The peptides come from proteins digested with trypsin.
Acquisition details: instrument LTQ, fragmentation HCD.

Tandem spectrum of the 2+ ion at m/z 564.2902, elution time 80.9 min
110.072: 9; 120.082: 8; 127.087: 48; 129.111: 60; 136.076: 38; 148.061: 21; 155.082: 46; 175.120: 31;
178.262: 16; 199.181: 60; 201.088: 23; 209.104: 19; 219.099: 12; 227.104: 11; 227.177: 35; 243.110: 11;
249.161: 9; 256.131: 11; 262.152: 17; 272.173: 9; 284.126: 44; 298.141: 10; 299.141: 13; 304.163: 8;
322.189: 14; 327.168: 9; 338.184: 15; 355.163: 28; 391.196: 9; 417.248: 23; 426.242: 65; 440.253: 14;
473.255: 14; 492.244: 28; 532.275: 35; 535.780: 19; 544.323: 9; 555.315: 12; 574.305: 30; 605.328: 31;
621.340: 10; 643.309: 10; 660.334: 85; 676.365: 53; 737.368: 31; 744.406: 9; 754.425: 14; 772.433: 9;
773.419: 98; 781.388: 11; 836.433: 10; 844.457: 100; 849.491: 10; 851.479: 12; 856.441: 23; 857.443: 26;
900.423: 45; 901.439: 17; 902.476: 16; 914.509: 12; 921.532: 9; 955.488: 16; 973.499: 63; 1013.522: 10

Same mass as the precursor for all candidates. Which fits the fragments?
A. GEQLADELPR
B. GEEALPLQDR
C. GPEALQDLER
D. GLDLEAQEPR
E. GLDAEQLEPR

C
Per candidate, the matched b and y ions number 3 for A, 2 for B, 12 for C, 3 for D and 3 for E.

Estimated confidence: 0.99
Annotation: a2 = 127.087; b2 = 155.082; y1 = 175.120; int. EA = 201.088; int. PE = 227.104; a3 = 256.131; b3 = 284.126; int. PEA = 298.141; y2 = 304.163; a4 = 327.168; b4 = 355.163; y3 = 417.248; y4 = 532.275; y9++ = 535.780; y5-NH3 = 643.309; y5 = 660.334; y6 = 773.419; y7 = 844.457; y8-H2O = 955.488; y8 = 973.499